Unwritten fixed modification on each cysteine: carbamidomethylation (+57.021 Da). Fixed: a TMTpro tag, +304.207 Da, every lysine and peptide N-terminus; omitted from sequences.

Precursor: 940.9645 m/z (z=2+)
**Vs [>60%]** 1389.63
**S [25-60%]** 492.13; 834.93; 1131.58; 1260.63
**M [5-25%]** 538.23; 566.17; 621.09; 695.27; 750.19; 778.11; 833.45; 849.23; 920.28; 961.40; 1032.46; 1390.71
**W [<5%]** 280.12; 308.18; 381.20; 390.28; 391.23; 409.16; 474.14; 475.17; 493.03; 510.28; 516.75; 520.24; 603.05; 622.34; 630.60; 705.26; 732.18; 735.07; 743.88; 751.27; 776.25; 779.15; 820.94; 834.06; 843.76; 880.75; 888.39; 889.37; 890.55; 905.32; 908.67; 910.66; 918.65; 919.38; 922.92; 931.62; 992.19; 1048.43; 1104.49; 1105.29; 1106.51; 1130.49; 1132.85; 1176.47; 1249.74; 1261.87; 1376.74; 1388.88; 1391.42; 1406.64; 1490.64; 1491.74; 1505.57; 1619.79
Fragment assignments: 1389.63 = b11, 492.13 = y4, 1131.58 = b9, 1260.63 = b10, 750.19 = y6, 621.09 = y5, 1390.71 = b11+i, 1032.46 = b8, 920.28 = y8, 849.23 = y7, 961.40 = b7, 833.45 = b6, 493.03 = y4+i, 1406.64 = y13, 1048.43 = y9, 475.17 = b2, 705.26 = b4, 751.27 = y6+i
ID: AVTEGAQAVEEP(ox)SIC
ID confidence: possible
Next best: n/a

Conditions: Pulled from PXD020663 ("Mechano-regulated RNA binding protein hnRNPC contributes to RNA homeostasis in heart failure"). Origin (species): Homo sapiens. Peptides were generated by digestion with trypsin. Instrument: Orbitrap Fusion Lumos; fragmentation: CID. Fragment masses are of low resolution, good to about 0.5 m/z.